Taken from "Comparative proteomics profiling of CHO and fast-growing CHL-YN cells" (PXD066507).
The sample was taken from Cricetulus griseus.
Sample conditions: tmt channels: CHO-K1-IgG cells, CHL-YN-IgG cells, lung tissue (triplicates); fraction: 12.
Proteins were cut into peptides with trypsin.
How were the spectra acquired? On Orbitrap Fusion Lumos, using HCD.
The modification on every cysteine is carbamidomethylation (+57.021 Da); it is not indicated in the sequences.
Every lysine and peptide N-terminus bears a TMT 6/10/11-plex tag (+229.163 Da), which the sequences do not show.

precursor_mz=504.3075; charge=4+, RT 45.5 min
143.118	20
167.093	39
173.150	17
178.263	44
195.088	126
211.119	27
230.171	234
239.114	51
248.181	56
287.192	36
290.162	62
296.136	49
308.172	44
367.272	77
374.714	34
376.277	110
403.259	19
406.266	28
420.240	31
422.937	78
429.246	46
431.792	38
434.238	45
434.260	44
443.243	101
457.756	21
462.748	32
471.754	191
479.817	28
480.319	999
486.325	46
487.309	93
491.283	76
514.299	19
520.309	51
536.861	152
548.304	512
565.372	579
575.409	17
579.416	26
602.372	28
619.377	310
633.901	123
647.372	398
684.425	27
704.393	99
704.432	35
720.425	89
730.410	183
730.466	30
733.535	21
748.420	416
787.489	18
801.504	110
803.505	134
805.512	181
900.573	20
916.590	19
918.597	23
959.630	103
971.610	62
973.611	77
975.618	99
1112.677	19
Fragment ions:
- y1 +K, 376.28
- y2 +K, 733.54
- y2(2+), 367.27
- y3(2+) +E, 431.79
- y4 +P, 959.63
- y4(2+), 480.32
- y5(2+) +L, 536.86
- y6(2+) +G, 565.37
- y7(2+) +H, 633.90
- y7(3+), 422.94
- y8(2+) +T, 684.43
- b1 +G, 287.19
- b2 +F, 434.26
- b3 +G, 491.28
- b4 +G, 548.30
- b5 +V, 647.37
- b6 +T, 748.42
- b7(2+) +H, 443.24
- b8(2+) +G, 471.75
- b6-H2O, 730.41
- b7-H2O(2+), 434.24
- b8-H2O(2+), 462.75
- a2, 406.27
- a4, 520.31
- a5, 619.38
- a6, 720.43
- HG-CO internal, 167.09
- HG internal, 195.09
- TH-CO internal, 211.12
- TH internal, 239.11
- THG internal, 296.14
- HGL internal, 308.17
- EK internal, 487.31
- intact tag, 230.17
Sequences that fit:
* GFGGVTHGLPEKK (99%)
Calculated mass: 2013.1980 Da
Explained intensity: 79%
Bonds covered: 12 of 12
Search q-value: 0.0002
Species: Cricetulus griseus
Neutral mass: 2013.201 Da
Residues the ladder does not order: none